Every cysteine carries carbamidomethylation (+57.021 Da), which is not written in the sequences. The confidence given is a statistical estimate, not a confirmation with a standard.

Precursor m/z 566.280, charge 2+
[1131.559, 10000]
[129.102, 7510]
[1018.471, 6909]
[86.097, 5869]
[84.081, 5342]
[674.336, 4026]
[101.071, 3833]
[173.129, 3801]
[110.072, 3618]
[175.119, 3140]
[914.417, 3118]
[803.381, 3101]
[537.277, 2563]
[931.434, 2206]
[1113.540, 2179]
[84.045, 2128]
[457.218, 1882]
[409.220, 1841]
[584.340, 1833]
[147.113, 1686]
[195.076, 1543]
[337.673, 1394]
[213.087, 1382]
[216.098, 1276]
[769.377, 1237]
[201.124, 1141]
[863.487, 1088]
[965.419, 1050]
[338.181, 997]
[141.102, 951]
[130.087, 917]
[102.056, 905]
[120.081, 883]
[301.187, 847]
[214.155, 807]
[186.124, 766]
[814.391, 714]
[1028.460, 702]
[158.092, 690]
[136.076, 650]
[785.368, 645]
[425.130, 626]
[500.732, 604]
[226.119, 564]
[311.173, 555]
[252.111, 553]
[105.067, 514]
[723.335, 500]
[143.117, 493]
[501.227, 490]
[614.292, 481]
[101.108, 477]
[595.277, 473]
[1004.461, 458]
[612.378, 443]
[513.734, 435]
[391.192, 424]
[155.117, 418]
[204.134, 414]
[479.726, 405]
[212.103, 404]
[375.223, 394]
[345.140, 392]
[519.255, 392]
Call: LSQEHQAYR
Probability correct: 0.99
Alternatives: nothing close
Formula: C48H74N16O16; Bond coverage: 8 of 8; Protein: Bis(5'-nucleosyl)-tetraphosphatase [asymmetrical] (Nudt2, P56380); Precursor neutral mass: 1130.545 Da
Assigned peaks: immonium E-H2O = 84.05, immonium L/I = 86.10, immonium Q = 101.07, immonium E = 102.06, immonium H = 110.07, immonium Y = 136.08, y1-NH3 = 158.09, a2 = 173.13, y1 = 175.12, b2 = 201.12, internal-SQ = 216.10, a3 = 301.19, b3-H2O = 311.17, y5(2+) = 337.67, y2 = 338.18, internal-SQE = 345.14, y3 = 409.22, y7-H2O(2+) = 457.22, y8-H2O(2+) = 500.73, y8-NH3(2+) = 501.23, y4 = 537.28, b5 = 595.28, y5 = 674.34, b6 = 723.34, y6-H2O = 785.37, y6 = 803.38, y7-NH3 = 914.42, y7 = 931.43, y8 = 1018.47, precursor = 1131.56

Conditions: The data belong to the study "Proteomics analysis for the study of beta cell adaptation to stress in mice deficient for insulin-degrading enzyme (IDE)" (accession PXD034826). Taxon: Mus musculus. Sample conditions: strain: NOD; material: pancreatic islets. The sample was digested using trypsin. Acquired on timsTOF. Note that fragments of known charge are reported as if singly charged.